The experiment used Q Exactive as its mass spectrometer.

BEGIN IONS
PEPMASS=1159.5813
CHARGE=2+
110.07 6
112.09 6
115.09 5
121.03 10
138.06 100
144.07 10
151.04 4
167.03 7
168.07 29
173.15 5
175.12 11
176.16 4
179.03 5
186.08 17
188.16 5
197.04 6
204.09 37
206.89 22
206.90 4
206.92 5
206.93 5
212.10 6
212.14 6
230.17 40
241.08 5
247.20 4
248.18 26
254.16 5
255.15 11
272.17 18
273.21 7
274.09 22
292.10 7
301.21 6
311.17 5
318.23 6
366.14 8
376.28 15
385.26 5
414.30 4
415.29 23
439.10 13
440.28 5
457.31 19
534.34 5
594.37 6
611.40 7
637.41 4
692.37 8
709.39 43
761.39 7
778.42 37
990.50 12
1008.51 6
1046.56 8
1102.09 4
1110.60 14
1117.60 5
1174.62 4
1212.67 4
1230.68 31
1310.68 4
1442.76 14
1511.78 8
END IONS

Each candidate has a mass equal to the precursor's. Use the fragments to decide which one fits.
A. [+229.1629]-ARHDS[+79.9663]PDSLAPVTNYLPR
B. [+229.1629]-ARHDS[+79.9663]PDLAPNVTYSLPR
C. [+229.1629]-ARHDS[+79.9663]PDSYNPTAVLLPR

[+229.1629]-ARHDS[+79.9663]PDLAPNVTYSLPR, choice B. Compare the matched b and y ions: 9 for A, 11 for B and 9 for C.

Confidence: very strong
Assignments: 175.12 (y1), 272.17 (y2), 385.26 (y3), 1046.56 (y9), 1117.60 (y10), 1230.68 (y11), 1442.76 (y13), 301.21 (b1), 457.31 (b2), 594.37 (b3), 709.39 (b4), 254.16 (y2-H2O), 255.15 (y2-NH3), 1212.67 (y11-H2O), 1511.78 (y14-H3PO4), 440.28 (b2-NH3), 692.37 (b4-NH3), 778.42 (b5-H3PO4), 990.50 (b7-H3PO4), 1174.62 (b9-H3PO4), 273.21 (a1), 1110.60 (p-H3PO4++), 311.17 (internal-PNV), 110.07 (immonium H), 112.09 (immonium R-NH3), 230.17 (whole tag)